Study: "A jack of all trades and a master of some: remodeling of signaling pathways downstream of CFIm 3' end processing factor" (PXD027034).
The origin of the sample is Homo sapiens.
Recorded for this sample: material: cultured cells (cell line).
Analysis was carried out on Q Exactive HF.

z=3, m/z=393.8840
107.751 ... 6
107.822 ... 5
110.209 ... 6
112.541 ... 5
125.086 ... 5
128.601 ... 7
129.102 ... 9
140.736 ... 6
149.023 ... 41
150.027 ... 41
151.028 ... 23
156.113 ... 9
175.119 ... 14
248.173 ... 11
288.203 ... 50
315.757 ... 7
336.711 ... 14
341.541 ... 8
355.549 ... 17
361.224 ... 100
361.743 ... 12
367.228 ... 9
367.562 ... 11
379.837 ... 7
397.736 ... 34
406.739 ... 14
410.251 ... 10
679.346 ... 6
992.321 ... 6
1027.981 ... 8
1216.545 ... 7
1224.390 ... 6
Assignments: 361.22 = precursor-H3PO4+++ | 288.20 = y2 | 397.74 = b7-H3PO4++ | 406.74 = y7-H3PO4++ | 336.71 = y5++ | 175.12 = y1 | 410.25 = b4-H3PO4
Suggested sequence: RLS(ph)ADIRLR
ID confidence: 0.98
PTMs: phosphorylation on S3
Monoisotopic mass: 1178.6285 Da
Error: +1.4 ppm
Intensity explained: 46%
Bonds covered: 3 of 8
Organism: Homo sapiens
Neutral mass: 1178.630 Da
Order taken from the database: R1-A4, D5-R7